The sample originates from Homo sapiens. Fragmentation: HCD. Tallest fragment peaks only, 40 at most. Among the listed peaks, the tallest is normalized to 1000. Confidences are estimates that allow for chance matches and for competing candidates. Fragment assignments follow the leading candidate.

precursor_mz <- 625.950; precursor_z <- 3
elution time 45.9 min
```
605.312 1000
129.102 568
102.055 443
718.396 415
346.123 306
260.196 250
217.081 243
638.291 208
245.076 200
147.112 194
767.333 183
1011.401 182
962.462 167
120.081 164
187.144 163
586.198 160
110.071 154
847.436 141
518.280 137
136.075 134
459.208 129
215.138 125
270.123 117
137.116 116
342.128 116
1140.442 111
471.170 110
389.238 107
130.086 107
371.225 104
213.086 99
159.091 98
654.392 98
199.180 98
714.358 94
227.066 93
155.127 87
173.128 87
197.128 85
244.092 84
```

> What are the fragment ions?
ion	m/z
y1+ +K	147.11
y2+ +L	260.20
y3+ +E	389.24
y4+ +E	518.28
y5+ +S	605.31
y6+ +I	718.40
y7+ +E	847.44
y8+ +D	962.46
y1-H2O+	129.10
y1-NH3+	130.09
y3-H2O+	371.23
b5-H2O+	638.29
b6-H2O+	767.33
b8-H2O+	1011.40
b9-H2O+	1140.44
a1+	102.06
PD internal	213.09
SE internal	217.08
DE-H2O internal	227.07
DE internal	245.08
PDE internal	342.13
SEE internal	346.12
EISE internal	459.21
PDEE internal	471.17
PDEED internal	586.20
imm W	159.09

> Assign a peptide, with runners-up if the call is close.
EWKPDEEDEISEELK
Conf.: 0.99
Runners-up: nothing close